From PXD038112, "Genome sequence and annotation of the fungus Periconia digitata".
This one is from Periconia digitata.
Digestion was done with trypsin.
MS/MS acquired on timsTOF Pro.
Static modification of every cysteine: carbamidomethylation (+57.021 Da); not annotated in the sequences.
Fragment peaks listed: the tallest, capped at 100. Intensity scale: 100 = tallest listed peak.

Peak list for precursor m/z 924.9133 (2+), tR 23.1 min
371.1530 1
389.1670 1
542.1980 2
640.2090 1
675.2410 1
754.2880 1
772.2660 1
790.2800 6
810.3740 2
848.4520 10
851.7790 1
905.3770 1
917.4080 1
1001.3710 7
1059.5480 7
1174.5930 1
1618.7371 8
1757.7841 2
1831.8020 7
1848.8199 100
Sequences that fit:
* TESAGNDDPNPSQTFLR - fairly high, 90%
Mods: none
Molecular formula: C76H117N23O31
Calculated monoisotopic mass: 1847.8286 Da
Matched intensity: 89%
Bonds covered: 5 of 16
Protein: Folylpolyglutamate synthase (PDIGIT_LOCUS11821, A0A9W4XNS0)
Residues: 553-569
Organism: Periconia digitata
What each peak is: b4-H2O+ (371.1530); b4+ (389.1670); b7+ (675.2410); b8-H2O+ (772.2660); b8+ (790.2800); y7+ (848.4520); b10+ (1001.3710); y9+ (1059.5480); y10+ (1174.5930); y15+ (1618.7371); prec+ (1848.8199)